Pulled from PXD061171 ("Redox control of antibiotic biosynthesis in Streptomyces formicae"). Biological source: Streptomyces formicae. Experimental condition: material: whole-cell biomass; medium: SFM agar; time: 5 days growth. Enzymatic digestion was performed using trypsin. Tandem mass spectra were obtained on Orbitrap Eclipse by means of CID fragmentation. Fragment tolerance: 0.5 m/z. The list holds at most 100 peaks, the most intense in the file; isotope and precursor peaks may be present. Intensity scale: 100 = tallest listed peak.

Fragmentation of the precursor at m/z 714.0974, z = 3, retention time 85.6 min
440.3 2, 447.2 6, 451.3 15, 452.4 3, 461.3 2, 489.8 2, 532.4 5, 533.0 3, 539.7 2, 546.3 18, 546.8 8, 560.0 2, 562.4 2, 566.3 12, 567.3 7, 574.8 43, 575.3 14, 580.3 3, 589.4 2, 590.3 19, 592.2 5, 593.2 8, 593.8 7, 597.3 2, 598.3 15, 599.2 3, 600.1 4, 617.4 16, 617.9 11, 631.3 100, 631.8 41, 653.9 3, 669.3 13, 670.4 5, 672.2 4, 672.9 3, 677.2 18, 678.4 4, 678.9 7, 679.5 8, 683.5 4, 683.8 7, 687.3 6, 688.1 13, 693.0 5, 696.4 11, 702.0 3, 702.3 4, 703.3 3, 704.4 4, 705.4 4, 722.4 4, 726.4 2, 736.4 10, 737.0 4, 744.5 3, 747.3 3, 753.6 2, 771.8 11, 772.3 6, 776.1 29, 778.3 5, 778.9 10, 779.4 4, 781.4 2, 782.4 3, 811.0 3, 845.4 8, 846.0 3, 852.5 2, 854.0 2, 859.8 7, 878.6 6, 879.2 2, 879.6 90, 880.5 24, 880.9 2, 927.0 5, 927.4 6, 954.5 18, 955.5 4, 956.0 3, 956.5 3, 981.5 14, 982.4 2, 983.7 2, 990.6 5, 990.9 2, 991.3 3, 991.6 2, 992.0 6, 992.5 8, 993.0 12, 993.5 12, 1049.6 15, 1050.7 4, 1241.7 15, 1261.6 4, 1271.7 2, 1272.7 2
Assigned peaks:
451.3: y1+ +K(tmtpro)
598.3: y2+ +F
782.4: y4+ +IA
879.6: y5+ +P
992.5: y6+ +L
1049.6: y7+ +G
776.1: y12++
461.3: b2+ +(tmtpro)-GV
590.3: b3+ +E
687.3: b4+ +P
744.5: b5+ +G
954.5: b7+ +PL
546.3: b8++ +H
574.8: b9++ +G
1261.6: b10+ +L
631.3: b10++
736.4: b12++ +PI
771.8: b13++ +A
845.4: b14++ +F
580.3: y2-H2O+
669.3: y3+ or b4-H2O+
452.4: y1+ 13C
599.2: y2+ 13C
880.5: y5+ 13C
955.5: b7+ 13C
1050.7: y7+ 13C
Leading candidate: (tmtpro)-GVEPGPLHGLPIAFK(tmtpro), high, 99%
Modified residues: a TMTpro tag on the N-terminus and a TMTpro tag on K15 | Elemental formula: C89[13C]14H164N20[15N]4O24 | Calculated mass: 2139.2701 Da | Error: +0.1 ppm | Backbone bonds with an ion: 12 of 14 | From protein: Aspartyl-tRNA(Asn) amidotransferase subunit A, Glutamyl-tRNA(Gln) amidotransferase subunit A (KY5_5183, A0A291QER3) | Location: 65-79 | Order not fixed by the main ion series: G1-V2, P6-L7